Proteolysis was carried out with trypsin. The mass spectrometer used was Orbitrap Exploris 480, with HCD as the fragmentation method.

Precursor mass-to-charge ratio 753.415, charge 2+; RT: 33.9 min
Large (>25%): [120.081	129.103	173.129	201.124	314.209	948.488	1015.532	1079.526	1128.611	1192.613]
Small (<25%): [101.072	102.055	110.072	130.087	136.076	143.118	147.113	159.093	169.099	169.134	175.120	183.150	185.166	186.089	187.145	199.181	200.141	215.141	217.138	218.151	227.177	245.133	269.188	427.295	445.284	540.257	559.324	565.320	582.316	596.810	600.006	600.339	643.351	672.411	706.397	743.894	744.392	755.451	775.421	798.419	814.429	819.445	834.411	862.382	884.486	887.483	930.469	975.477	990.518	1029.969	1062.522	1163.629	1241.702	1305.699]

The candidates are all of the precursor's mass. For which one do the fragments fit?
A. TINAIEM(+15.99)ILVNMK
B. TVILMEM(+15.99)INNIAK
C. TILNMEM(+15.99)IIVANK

B; TVILMEM(+15.99)INNIAK. Totals of matched b and y ions: 3 for A, 15 for B and 2 for C.

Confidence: very high, 99%
Peak assignments: 102.055 [imm(E)], 129.103 [y1-18], 130.087 [y1-17], 147.113 [y1], 173.129 [a2], 199.181 [IL-28 internal], 200.141 [y2-18], 201.124 [b2], 217.138 [LM-28 internal], 218.151 [y2], 227.177 [IL internal], 245.133 [LM internal], 314.209 [b3], 427.295 [b4], 445.284 [y4], 559.324 [y5], 596.810 [y10(2+)], 672.411 [y6], 819.445 [y7], 834.411 [b7], 884.486 [y8-64], 930.469 [y8-18], 948.488 [y8], 1015.532 [y9-64], 1079.526 [y9], 1128.611 [y10-64], 1192.613 [y10], 1241.702 [y11-64], 1305.699 [y11]